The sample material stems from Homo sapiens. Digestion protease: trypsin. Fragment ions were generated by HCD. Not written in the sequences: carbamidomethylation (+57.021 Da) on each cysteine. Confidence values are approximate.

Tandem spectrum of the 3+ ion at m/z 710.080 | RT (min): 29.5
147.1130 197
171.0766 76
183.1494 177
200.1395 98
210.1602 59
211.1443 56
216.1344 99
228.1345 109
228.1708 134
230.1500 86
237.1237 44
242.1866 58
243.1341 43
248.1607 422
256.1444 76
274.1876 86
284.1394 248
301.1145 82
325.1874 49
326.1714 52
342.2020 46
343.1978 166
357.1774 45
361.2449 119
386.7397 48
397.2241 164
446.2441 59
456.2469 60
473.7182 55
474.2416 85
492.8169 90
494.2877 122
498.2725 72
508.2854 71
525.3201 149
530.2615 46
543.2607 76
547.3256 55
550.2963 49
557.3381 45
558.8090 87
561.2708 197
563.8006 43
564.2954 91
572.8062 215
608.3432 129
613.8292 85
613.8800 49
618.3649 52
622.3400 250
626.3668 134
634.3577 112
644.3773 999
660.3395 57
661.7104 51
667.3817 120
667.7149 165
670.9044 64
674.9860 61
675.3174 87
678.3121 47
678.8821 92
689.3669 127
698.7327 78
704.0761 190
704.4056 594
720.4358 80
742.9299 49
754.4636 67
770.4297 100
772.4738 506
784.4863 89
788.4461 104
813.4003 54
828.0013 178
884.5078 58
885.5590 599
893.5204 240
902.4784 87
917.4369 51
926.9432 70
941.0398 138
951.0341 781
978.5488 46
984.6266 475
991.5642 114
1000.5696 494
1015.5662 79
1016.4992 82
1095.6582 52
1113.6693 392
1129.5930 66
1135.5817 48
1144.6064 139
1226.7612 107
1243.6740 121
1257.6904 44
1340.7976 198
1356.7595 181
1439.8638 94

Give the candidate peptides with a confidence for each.
KVDMSKVNLEVIKPWITK
Chance of being right: 99%

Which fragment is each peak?
m/z 147.1130: y1
m/z 200.1395: internal NL-CO
m/z 210.1602: b2-H2O
m/z 211.1443: b2-NH3
m/z 216.1344: internal SK
m/z 228.1345: internal NL
m/z 228.1708: b2
m/z 230.1500: y2-H2O
m/z 242.1866: internal IK
m/z 243.1341: internal LE
m/z 248.1607: y2
m/z 256.1444: internal PW-CO
m/z 284.1394: internal PW
m/z 325.1874: b3-H2O
m/z 326.1714: b3-NH3
m/z 342.2020: internal LEV
m/z 343.1978: b3
m/z 357.1774: internal NLE
m/z 361.2449: y3
m/z 386.7397: y6(2+)
m/z 397.2241: internal PWI
m/z 446.2441: a4
m/z 456.2469: internal VNLE
m/z 474.2416: b4
m/z 492.8169: y8(2+)
m/z 498.2725: internal PWIT
m/z 508.2854: b9(2+)
m/z 525.3201: internal IKPW
m/z 543.2607: b5-H2O
m/z 547.3256: y4
m/z 557.3381: y9(2+)
m/z 561.2708: b5
m/z 563.8006: b10-H2O(2+)
m/z 564.2954: b10-NH3(2+)
m/z 572.8062: b10(2+)
m/z 613.8292: b11-NH3(2+)
m/z 613.8800: y10(2+)
m/z 622.3400: b11(2+)
m/z 626.3668: y5-H2O
m/z 634.3577: y16(3+)
m/z 644.3773: y5
m/z 667.3817: y17(3+)
m/z 667.7149: y17(3+) isotope
m/z 670.9044: y11(2+)
m/z 678.8821: b12(2+)
m/z 689.3669: b6
m/z 704.0761: precursor-H2O(3+)
m/z 704.4056: precursor-NH3(3+)
m/z 720.4358: y12(2+)
m/z 742.9299: b13(2+)
m/z 754.4636: y6-H2O
m/z 770.4297: b7-H2O
m/z 772.4738: y6
m/z 784.4863: y13(2+)
m/z 828.0013: y14(2+)
m/z 885.5590: y7
m/z 893.5204: y15(2+)
m/z 902.4784: b8
m/z 941.0398: b16(2+)
m/z 951.0341: y16(2+)
m/z 984.6266: y8
m/z 991.5642: b17(2+)
m/z 1000.5696: y17(2+)
m/z 1015.5662: b9
m/z 1095.6582: y9-H2O
m/z 1113.6693: y9
m/z 1144.6064: b10
m/z 1226.7612: y10
m/z 1243.6740: b11
m/z 1340.7976: y11
m/z 1356.7595: b12
m/z 1439.8638: y12